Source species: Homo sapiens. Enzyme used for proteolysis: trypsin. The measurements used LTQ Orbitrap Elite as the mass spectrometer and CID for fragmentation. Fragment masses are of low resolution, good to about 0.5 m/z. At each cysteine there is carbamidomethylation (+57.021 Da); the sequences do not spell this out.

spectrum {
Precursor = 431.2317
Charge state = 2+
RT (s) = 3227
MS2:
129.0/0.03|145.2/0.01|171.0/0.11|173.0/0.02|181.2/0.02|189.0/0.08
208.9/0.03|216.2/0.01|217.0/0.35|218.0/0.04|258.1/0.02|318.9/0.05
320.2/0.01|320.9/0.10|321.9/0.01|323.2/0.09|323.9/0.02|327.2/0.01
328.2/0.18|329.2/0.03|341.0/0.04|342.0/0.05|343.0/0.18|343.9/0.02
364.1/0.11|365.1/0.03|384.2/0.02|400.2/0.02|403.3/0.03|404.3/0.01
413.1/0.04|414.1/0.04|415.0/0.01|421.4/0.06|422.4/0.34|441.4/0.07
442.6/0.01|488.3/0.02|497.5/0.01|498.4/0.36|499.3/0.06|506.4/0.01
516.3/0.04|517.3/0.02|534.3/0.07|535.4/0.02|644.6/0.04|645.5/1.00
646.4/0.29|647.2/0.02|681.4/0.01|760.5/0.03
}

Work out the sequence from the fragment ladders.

For precursor m/z 431.2317 and charge 2+: neutral mass 860.449 Da.

y series, read from the C-terminus, beginning at water plus a proton (19.018):
y(n) 328.2: +309.2 = residues left unassigned
y(n) 441.4: +113.2 = L/I
y(n) 498.4: +57.0 = G
y(n) 645.5: +147.1 = F
y(n) 760.5: +115.0 = D
Mass difference, last y ion to MH+: 101.0 = T

b series from the N-terminal end, starting value H+ (1.007):
b2 217.0: +216.0 = a gap that could be D + T, or E + S
b3 364.1: +147.1 = F
b4 421.4: +57.3 = G
b5 534.3: +112.9 = L/I
From the last b ion to the whole peptide (MH+ - H2O): 309.1 = residues left unassigned

Partial sequence: TDFGL<309.2>. Mass does not tell L from I, so L stands for either.

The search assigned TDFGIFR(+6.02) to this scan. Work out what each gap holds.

The gap of 309.2 is FR(+6.02), calculated 309.190.
Its calculated mass is 860.449 Da, and the precursor gives 860.449.

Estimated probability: 99%
Annotated peaks: y2 = 328.2 | y3 = 441.4 | y4 = 498.4 | y5 = 645.5 | y5++ = 323.2 | y6 = 760.5 | b2 = 217.0 | b3 = 364.1 | b4 = 421.4 | b5 = 534.3 | b4-H2O = 403.3 | b5-H2O = 516.3 | a2 = 189.0 | parent-H2O++ = 422.4 | b3 iso1 = 365.1 | b4-H2O iso1 = 404.3 | y3 iso1 = 442.6 | y4 iso1 = 499.3 | b5-H2O iso1 = 517.3 | b5 iso1 = 535.4 | y5 iso1 = 646.4